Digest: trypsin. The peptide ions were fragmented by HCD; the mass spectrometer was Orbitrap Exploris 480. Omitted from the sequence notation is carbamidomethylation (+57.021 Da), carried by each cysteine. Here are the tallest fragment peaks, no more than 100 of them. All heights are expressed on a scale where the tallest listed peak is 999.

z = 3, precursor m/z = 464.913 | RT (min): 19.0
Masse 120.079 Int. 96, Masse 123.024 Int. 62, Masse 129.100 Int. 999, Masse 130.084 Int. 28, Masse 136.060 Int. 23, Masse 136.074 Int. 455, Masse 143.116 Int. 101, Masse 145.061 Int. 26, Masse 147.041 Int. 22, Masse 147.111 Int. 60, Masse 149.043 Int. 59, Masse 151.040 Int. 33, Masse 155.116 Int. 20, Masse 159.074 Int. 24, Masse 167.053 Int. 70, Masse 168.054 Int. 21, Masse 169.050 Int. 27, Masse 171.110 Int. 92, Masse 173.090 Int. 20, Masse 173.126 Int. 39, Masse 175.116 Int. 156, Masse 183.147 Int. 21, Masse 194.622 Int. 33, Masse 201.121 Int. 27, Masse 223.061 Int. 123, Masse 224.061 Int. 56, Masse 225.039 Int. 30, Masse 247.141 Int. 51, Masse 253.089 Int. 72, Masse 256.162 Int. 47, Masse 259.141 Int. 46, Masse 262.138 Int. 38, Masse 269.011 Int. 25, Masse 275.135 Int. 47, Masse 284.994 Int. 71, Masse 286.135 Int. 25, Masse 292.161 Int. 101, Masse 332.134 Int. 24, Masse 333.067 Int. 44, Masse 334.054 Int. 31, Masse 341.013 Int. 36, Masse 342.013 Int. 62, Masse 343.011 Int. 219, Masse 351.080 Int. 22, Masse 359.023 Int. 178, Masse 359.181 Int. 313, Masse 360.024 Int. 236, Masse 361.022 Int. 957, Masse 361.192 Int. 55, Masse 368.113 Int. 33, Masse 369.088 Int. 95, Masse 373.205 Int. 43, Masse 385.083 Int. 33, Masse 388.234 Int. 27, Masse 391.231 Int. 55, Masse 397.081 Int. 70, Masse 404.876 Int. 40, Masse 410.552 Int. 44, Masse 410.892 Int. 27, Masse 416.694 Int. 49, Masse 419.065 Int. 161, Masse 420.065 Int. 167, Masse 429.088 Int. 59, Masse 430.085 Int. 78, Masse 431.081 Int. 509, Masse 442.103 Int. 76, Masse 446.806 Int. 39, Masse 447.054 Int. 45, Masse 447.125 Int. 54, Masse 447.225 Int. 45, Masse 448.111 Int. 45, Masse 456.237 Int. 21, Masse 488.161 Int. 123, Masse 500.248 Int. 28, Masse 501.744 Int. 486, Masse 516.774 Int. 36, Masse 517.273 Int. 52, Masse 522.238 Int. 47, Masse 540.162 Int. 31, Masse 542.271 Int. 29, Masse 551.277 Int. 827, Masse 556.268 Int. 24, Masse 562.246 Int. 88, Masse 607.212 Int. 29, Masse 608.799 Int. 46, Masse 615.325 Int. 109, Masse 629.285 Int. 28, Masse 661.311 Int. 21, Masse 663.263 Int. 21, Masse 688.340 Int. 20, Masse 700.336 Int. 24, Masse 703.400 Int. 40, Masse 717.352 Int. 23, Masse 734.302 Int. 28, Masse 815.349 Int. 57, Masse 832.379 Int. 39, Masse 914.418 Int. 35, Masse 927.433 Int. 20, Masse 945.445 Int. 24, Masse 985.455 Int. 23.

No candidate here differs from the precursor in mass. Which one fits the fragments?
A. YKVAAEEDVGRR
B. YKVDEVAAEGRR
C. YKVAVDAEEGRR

C, namely YKVAVDAEEGRR. Matches among the b and y ions: 8 for A, 9 for B and 13 for C.

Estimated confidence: 99%
Fragment ions:
136.074 Y immonium
175.116 y1
194.622 y3^2
259.141 y4^2
275.135 b2-NH3
286.135 int(AVD)
292.161 b2
359.181 y6^2
388.234 y3
391.231 b3
410.552 y11^3
416.694 y7^2
500.248 y4-NH3
501.744 y9^2
517.273 y4
542.271 y10-H2O^2
551.277 y10^2
615.325 y11^2
629.285 y5-NH3
717.352 y6
815.349 y7-NH3
832.379 y7
914.418 y8-NH3
985.455 y9-NH3